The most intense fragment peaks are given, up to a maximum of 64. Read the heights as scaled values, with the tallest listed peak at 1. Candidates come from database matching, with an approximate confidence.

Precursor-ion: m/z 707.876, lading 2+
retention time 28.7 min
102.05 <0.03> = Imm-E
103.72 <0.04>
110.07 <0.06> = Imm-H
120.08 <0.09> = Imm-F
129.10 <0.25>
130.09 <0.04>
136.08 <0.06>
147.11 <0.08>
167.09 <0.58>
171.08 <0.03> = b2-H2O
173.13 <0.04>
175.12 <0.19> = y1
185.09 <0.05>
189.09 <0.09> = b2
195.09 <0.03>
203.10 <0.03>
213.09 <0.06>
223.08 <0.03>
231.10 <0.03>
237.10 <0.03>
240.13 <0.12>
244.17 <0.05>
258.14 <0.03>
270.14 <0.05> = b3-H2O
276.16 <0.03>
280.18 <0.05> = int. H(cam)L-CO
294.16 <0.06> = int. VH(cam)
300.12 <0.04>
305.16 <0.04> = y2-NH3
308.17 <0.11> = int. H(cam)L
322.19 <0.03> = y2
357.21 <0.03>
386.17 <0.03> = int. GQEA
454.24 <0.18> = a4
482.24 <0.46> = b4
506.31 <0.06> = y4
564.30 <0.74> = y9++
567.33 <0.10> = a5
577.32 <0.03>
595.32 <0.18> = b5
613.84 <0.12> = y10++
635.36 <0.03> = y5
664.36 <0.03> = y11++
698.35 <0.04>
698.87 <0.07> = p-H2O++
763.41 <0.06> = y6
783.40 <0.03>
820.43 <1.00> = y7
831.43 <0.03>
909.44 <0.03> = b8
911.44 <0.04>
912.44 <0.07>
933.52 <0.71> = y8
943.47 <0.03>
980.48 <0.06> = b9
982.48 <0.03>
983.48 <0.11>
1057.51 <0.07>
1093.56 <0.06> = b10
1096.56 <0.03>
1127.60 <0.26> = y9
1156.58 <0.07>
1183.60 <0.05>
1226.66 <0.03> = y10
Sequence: STVH(cam)LGQEAIFR
Confidence in the match: 0.90
Modifications: carbamidomethylation on H4 | Calculated mass: 1413.7365 Da | Matched intensity: 69% | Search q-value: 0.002 | Source protein: Alpha-1B-glycoprotein (A1bg, Q19LI2) | Position in protein: 429-440 | Species: Mus musculus | Neutral mass: 1413.737 Da | Stretches of unproven order: none

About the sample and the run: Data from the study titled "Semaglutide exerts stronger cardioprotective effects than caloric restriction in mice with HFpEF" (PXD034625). Taxonomy: Mus musculus. Digested with trypsin. The experiment used HCD for fragmentation.